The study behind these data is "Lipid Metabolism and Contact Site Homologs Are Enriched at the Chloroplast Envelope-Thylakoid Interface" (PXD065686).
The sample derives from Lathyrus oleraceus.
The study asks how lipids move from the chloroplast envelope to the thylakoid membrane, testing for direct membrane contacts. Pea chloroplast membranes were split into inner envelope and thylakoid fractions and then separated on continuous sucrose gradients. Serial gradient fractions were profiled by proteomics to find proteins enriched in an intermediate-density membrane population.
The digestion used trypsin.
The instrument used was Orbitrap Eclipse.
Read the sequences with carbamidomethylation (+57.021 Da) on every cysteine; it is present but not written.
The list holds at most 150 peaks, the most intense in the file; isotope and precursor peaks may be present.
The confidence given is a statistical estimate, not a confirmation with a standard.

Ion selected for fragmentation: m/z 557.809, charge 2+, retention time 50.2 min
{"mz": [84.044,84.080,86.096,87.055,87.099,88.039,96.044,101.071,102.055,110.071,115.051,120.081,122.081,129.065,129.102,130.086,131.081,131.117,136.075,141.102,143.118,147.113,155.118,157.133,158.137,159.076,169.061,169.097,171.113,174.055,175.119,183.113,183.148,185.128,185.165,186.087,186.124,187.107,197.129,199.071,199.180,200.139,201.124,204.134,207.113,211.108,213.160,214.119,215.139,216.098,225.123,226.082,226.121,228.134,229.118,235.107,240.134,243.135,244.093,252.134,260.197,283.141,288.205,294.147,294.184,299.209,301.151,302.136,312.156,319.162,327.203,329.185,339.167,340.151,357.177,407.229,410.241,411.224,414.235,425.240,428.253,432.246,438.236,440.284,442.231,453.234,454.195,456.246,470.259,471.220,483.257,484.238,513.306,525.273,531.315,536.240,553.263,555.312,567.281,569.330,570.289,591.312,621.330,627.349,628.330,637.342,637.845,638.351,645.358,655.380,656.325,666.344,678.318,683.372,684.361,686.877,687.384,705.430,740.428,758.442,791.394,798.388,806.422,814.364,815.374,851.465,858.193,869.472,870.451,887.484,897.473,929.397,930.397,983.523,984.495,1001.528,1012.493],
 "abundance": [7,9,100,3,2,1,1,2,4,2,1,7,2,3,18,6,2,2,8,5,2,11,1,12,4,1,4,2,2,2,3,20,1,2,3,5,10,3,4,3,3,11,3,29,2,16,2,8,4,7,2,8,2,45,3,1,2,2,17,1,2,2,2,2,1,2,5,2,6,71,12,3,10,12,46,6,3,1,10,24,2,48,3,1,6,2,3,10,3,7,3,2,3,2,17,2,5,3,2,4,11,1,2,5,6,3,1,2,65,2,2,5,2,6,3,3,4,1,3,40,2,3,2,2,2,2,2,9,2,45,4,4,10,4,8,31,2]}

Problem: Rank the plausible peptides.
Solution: {"INEINVLN[+0.9840]GK": "99%"}

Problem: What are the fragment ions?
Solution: 147.113 y1 +K; 204.134 y2 +G; 319.162 y3 +N[+0.9840]; 432.246 y4 +L; 531.315 y5 +V; 645.358 y6 +N; 758.442 y7 +I; 887.484 y8 +E; 1001.528 y9 +N; 228.134 b2 +IN; 357.177 b3 +E; 470.259 b4 +I; 683.372 b6 +NV; 129.102 y1-H2O; 130.086 y1-NH3; 186.124 y2-H2O; 187.107 y2-NH3; 301.151 y3-H2O; 302.136 y3-NH3; 414.235 y4-H2O; 628.330 y6-NH3; 869.472 y8-H2O; 870.451 y8-NH3; 983.523 y9-H2O; 984.495 y9-NH3; 211.108 b2-NH3; 339.167 b3-H2O; 340.151 b3-NH3; 453.234 b4-NH3; 567.281 b5-NH3; 666.344 b6-NH3; 200.139 a2; 329.185 a3; 655.380 a6; 185.165 internal VL-CO; 201.124 internal LN[+0.9840]-CO; 213.160 internal VL; 214.119 internal NV; 215.139 internal EI-CO; 216.098 internal NE-CO; 225.123 internal EI-H2O; 226.082 internal NE-H2O; 229.118 internal LN[+0.9840]; 243.135 internal EI; 244.093 internal NE; 327.203 internal INV; 440.284 internal INVL; 442.231 internal NVLN[+0.9840]; 456.246 internal EINV; 471.220 internal NEIN; 84.044 Imm-E-H2O; 84.080 Imm-K-NH3; 86.096 Imm-L/I; 87.055 Imm-N; 102.055 Imm-E; 87.099 Imm-L/I isotope

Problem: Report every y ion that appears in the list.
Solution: y1, y2, y3, y4, y5, y6, y7, y8 and y9.

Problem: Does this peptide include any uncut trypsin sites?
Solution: The peptide contains none.